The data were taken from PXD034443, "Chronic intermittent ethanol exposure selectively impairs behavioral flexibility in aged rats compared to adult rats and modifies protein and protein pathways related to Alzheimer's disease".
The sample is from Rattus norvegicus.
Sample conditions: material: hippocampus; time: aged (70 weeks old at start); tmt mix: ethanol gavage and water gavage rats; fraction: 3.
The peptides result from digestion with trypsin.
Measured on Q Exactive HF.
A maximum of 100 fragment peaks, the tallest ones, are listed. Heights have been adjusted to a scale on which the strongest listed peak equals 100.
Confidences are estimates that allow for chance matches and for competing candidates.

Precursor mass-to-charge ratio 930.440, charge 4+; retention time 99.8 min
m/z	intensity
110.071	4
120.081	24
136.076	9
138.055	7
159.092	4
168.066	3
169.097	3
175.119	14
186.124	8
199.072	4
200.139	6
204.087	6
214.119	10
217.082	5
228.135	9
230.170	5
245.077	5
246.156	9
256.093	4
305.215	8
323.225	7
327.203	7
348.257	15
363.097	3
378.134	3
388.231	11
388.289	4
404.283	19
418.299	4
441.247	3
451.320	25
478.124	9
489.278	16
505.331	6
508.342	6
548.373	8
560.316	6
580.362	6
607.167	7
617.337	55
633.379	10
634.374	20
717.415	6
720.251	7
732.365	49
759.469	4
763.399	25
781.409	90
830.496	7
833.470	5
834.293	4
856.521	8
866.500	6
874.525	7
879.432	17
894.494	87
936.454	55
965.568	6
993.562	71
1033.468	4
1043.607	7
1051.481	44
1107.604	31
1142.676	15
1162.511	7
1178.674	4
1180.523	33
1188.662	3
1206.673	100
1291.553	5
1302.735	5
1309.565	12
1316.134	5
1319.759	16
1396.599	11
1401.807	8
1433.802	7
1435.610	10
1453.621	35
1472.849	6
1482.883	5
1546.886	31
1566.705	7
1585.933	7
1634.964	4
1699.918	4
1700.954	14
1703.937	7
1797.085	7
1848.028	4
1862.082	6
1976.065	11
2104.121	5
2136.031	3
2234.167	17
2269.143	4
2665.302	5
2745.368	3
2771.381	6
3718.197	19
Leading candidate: [+304.2071]-VTEM[+15.9949]LVNVLNIC[+57.0215]SDDELGSEEDGFDGATAAAR
Reliability: 0.99
Modifications: a TMTpro tag on the N-terminus, oxidation on M4 and carbamidomethylation on C12
Elemental formula: C148[13C]7H249N39[15N]2O60S2
Theoretical neutral mass: 3717.7310 Da
Cleavages seen: 26 of 31
From protein: Protein phosphatase 3 catalytic subunit alpha (Ppp3ca, P63329)
Protein positions: 361-392
Organism: Rattus norvegicus
Neutral mass: 3717.731 Da
Residues whose order the peaks leave open: C12-E16
Peak identities: 120.081 immonium F, 175.119 y(1), 186.124 internal-VN-CO, 199.072 internal-SE-H2O, 200.139 internal-LN-CO, 214.119 internal-VN, 217.082 internal-SE, 228.135 internal-LN, 245.077 internal-DE, 246.156 y(2), 305.215 intact tag, 327.203 internal-LVN, 363.097 internal-C[+57.0215]SD, 378.134 internal-TEM[+15.9949], 388.231 y(4), 404.283 b(1), 441.247 internal-NVLN, 478.124 internal-C[+57.0215]SDD, 489.278 y(5), 505.331 b(2), 560.316 y(6), 617.337 y(7), 634.374 b(3), 717.415 b(4)-CH4SO, 732.365 y(8), 763.399 b(4)-H2O, 781.409 b(4), 830.496 b(5)-CH4SO, 866.500 a(5), 879.432 y(9), 894.494 b(5), 936.454 y(10), 965.568 a(6), 993.562 b(6), 1033.468 y(11)-H2O, 1043.607 b(7)-CH4SO, 1051.481 y(11), 1107.604 b(7), 1142.676 b(8)-CH4SO, 1162.511 y(12)-H2O, 1178.674 a(8), 1180.523 y(12), 1188.662 b(8)-H2O, 1206.673 b(8), 1291.553 y(13)-H2O, 1302.735 b(9)-NH3, 1309.565 y(13), 1319.759 b(9), 1396.599 y(14), 1433.802 b(10), 1435.610 y(15)-H2O, 1453.621 y(15), 1482.883 b(11)-CH4SO, 1546.886 b(11), 1566.705 y(16), 2136.031 b(16)-NH3